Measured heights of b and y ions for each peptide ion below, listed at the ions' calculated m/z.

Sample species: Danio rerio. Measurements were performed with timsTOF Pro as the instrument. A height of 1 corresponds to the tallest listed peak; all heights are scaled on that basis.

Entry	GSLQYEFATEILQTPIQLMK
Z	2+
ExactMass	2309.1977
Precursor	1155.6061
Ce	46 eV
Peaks
pico 258.145 intens. 0.02 = b3
pico 278.153 intens. 0.15 = y2
pico 386.203 intens. 0.15 = b4
pico 391.237 intens. 0.28 = y3
pico 519.296 intens. 0.08 = y4
pico 549.267 intens. 0.01 = b5
pico 632.380 intens. 0.03 = y5
pico 678.309 intens. 0.08 = b6
pico 729.433 intens. 1.00 = y6
pico 825.378 intens. 0.30 = b7
pico 830.480 intens. 0.25 = y7
pico 896.415 intens. 0.35 = b8
pico 958.539 intens. 0.07 = y8
pico 997.463 intens. 0.08 = b9
pico 1071.623 intens. 0.52 = y9
pico 1126.505 intens. 0.03 = b10
pico 1184.707 intens. 0.12 = y10
pico 1239.589 intens. 0.02 = b11
pico 1313.750 intens. 0.04 = y11
pico 1352.673 intens. 0.08 = b12
pico 1414.797 intens. 0.07 = y12
pico 1480.732 intens. 0.01 = b13
pico 1485.834 intens. 0.02 = y13
pico 1581.780 intens. 0.03 = b14
pico 1632.903 intens. 0.04 = y14

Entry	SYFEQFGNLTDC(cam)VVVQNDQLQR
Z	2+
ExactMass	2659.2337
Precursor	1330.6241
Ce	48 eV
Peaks
pico 303.178 intens. 0.34 = y2
pico 398.171 intens. 0.75 = b3
pico 416.262 intens. 0.64 = y3
pico 527.214 intens. 1.00 = b4
pico 544.320 intens. 0.75 = y4
pico 655.272 intens. 0.59 = b5
pico 659.347 intens. 0.31 = y5
pico 773.390 intens. 0.47 = y6
pico 802.341 intens. 0.19 = b6
pico 859.362 intens. 0.75 = b7
pico 901.449 intens. 0.14 = y7
pico 1000.517 intens. 0.14 = y8
pico 1086.489 intens. 0.75 = b9
pico 1099.585 intens. 0.67 = y9
pico 1302.564 intens. 0.47 = b11
pico 1358.685 intens. 0.14 = y11
pico 1462.594 intens. 0.42 = b12
pico 1561.663 intens. 0.14 = b13

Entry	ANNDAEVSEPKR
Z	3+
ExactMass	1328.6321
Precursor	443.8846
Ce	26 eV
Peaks
pico 303.214 intens. 0.16 = y2
pico 358.208 intens. 0.31 = y6²⁺
pico 400.267 intens. 0.53 = y3
pico 415.157 intens. 0.41 = b4
pico 422.730 intens. 0.56 = y7²⁺
pico 458.248 intens. 0.44 = y8²⁺
pico 515.762 intens. 0.49 = y9²⁺
pico 529.309 intens. 1.00 = y4
pico 572.783 intens. 0.21 = y10²⁺
pico 578.267 intens. 0.39 = b11²⁺
pico 615.237 intens. 0.27 = b6
pico 616.341 intens. 0.68 = y5
pico 715.410 intens. 0.46 = y6
pico 844.452 intens. 0.41 = y7
pico 915.489 intens. 0.46 = y8
pico 1030.516 intens. 0.49 = y9

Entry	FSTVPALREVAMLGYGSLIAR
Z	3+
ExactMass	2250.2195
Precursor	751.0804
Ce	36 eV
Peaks
pico 235.108 intens. 0.18 = b2
pico 246.156 intens. 0.19 = y2
pico 336.155 intens. 0.24 = b3
pico 359.240 intens. 0.19 = y3
pico 390.224 intens. 0.04 = y7²⁺
pico 418.735 intens. 0.22 = y8²⁺
pico 435.224 intens. 0.15 = b4
pico 436.753 intens. 0.12 = b8²⁺
pico 472.324 intens. 0.09 = y4
pico 475.277 intens. 0.08 = y9²⁺
pico 501.274 intens. 0.08 = b9²⁺
pico 532.277 intens. 0.06 = b5
pico 540.797 intens. 0.14 = y10²⁺
pico 550.809 intens. 0.21 = b10²⁺
pico 559.356 intens. 0.33 = y5
pico 576.316 intens. 0.09 = y11²⁺
pico 586.327 intens. 0.20 = b11²⁺
pico 603.314 intens. 0.15 = b6
pico 616.378 intens. 1.00 = y6
pico 651.847 intens. 0.14 = b12²⁺
pico 716.398 intens. 0.08 = b7
pico 736.900 intens. 0.11 = b14²⁺
pico 768.422 intens. 0.09 = y14²⁺
pico 779.441 intens. 0.47 = y7
pico 824.964 intens. 0.14 = y15²⁺
pico 836.462 intens. 0.64 = y8
pico 860.482 intens. 0.12 = y16²⁺
pico 872.499 intens. 0.04 = b8
pico 909.009 intens. 0.82 = y17²⁺
pico 949.547 intens. 0.07 = y9
pico 958.543 intens. 0.11 = y18²⁺
pico 1003.543 intens. 0.08 = b19²⁺
pico 1009.067 intens. 0.08 = y19²⁺
pico 1052.583 intens. 0.29 = y20²⁺
pico 1080.587 intens. 0.07 = y10
pico 1100.610 intens. 0.04 = b10
pico 1151.624 intens. 0.04 = y11
pico 1171.647 intens. 0.27 = b11
pico 1302.688 intens. 0.14 = b12
pico 1379.735 intens. 0.12 = y13

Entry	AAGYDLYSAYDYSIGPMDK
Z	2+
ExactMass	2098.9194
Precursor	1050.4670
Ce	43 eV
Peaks
pico 262.140 intens. 0.12 = y2
pico 363.166 intens. 0.08 = b4
pico 393.180 intens. 0.10 = y3
pico 478.193 intens. 0.42 = b5
pico 490.233 intens. 0.88 = y4
pico 547.254 intens. 0.86 = y5
pico 591.277 intens. 0.63 = b6
pico 660.339 intens. 0.33 = y6
pico 747.371 intens. 0.86 = y7
pico 754.341 intens. 1.00 = b7
pico 841.373 intens. 0.11 = b8
pico 910.434 intens. 0.25 = y8
pico 912.410 intens. 0.36 = b9
pico 1025.461 intens. 0.24 = y9
pico 1075.473 intens. 0.09 = b10
pico 1188.524 intens. 0.53 = y10
pico 1190.500 intens. 0.08 = b11
pico 1259.561 intens. 0.38 = y11
pico 1346.593 intens. 0.08 = y12
pico 1353.563 intens. 0.09 = b12
pico 1509.657 intens. 0.08 = y13

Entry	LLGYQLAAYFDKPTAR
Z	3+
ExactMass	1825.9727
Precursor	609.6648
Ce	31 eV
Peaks
pico 227.175 intens. 0.13 = b2
pico 284.197 intens. 0.33 = b3
pico 286.679 intens. 0.10 = y5²⁺
pico 344.193 intens. 0.16 = y6²⁺
pico 347.204 intens. 0.13 = y3
pico 417.727 intens. 0.11 = y7²⁺
pico 444.257 intens. 1.00 = y4
pico 447.260 intens. 0.02 = b4
pico 499.259 intens. 0.35 = y8²⁺
pico 534.777 intens. 0.13 = y9²⁺
pico 570.296 intens. 0.28 = y10²⁺
pico 572.352 intens. 0.71 = y5
pico 575.319 intens. 0.06 = b5
pico 626.838 intens. 0.12 = y11²⁺
pico 687.378 intens. 0.18 = y6
pico 688.403 intens. 0.02 = b6
pico 690.867 intens. 0.14 = y12²⁺
pico 692.369 intens. 0.10 = b12²⁺
pico 759.440 intens. 0.08 = b7
pico 772.399 intens. 0.14 = y13²⁺
pico 791.419 intens. 0.05 = b14²⁺
pico 800.910 intens. 0.84 = y14²⁺
pico 830.477 intens. 0.05 = b8
pico 834.447 intens. 0.17 = y7
pico 857.452 intens. 0.24 = y15²⁺
pico 997.510 intens. 0.23 = y8
pico 1068.547 intens. 0.09 = y9
pico 1139.584 intens. 0.12 = y10
pico 1140.609 intens. 0.43 = b10
pico 1252.668 intens. 0.14 = y11
pico 1255.636 intens. 0.02 = b11
pico 1380.727 intens. 0.04 = y12

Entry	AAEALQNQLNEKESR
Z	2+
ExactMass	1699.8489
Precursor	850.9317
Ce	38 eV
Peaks
pico 262.151 intens. 0.29 = y2
pico 272.124 intens. 0.53 = b3
pico 343.161 intens. 1.00 = b4
pico 391.194 intens. 0.54 = y3
pico 456.245 intens. 0.41 = b5
pico 519.289 intens. 0.42 = y4
pico 584.304 intens. 0.60 = b6
pico 648.331 intens. 0.10 = y5
pico 698.347 intens. 0.22 = b7
pico 762.374 intens. 0.46 = y6
pico 826.405 intens. 0.34 = b8
pico 875.458 intens. 0.23 = y7
pico 939.489 intens. 0.22 = b9
pico 1003.517 intens. 0.19 = y8
pico 1053.532 intens. 0.34 = b10
pico 1117.560 intens. 0.07 = y9
pico 1182.575 intens. 0.07 = b11
pico 1245.618 intens. 0.18 = y10
pico 1439.713 intens. 0.23 = b13

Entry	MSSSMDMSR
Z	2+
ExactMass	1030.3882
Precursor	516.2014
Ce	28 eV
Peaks
pico 219.080 intens. 0.15 = b2
pico 262.151 intens. 0.11 = y2
pico 393.144 intens. 0.52 = b4
pico 393.191 intens. 1.00 = y3
pico 508.218 intens. 0.49 = y4
pico 639.211 intens. 0.27 = b6
pico 639.259 intens. 0.31 = y5
pico 726.291 intens. 0.36 = y6
pico 813.323 intens. 0.44 = y7
pico 857.284 intens. 0.12 = b8
pico 900.355 intens. 0.25 = y8

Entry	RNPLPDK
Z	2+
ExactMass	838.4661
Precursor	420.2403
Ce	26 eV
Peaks
pico 262.140 intens. 0.12 = y2
pico 271.151 intens. 0.09 = b2
pico 359.193 intens. 0.62 = y3
pico 368.204 intens. 0.22 = b3
pico 472.277 intens. 0.07 = y4
pico 481.288 intens. 1.00 = b4
pico 578.341 intens. 0.06 = b5
pico 683.372 intens. 0.05 = y6
pico 693.368 intens. 0.28 = b6

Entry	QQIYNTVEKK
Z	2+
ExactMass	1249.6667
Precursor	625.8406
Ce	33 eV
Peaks
pico 257.124 intens. 0.71 = b2
pico 275.208 intens. 0.85 = y2
pico 370.208 intens. 0.12 = b3
pico 404.250 intens. 0.71 = y3
pico 503.319 intens. 0.14 = y4
pico 533.272 intens. 0.44 = b4
pico 604.366 intens. 0.40 = y5
pico 718.409 intens. 0.11 = y6
pico 847.431 intens. 0.20 = b7
pico 881.473 intens. 1.00 = y7
pico 976.473 intens. 0.10 = b8
pico 994.557 intens. 0.96 = y8
pico 1122.615 intens. 0.09 = y9

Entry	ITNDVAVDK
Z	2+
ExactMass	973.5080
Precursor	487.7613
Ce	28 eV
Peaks
pico 262.140 intens. 0.98 = y2
pico 361.208 intens. 0.65 = y3
pico 432.245 intens. 0.80 = y4
pico 444.209 intens. 0.19 = b4
pico 531.314 intens. 1.00 = y5
pico 614.314 intens. 0.18 = b6
pico 646.341 intens. 0.81 = y6
pico 713.383 intens. 0.42 = b7
pico 760.384 intens. 0.50 = y7
pico 861.431 intens. 0.32 = y8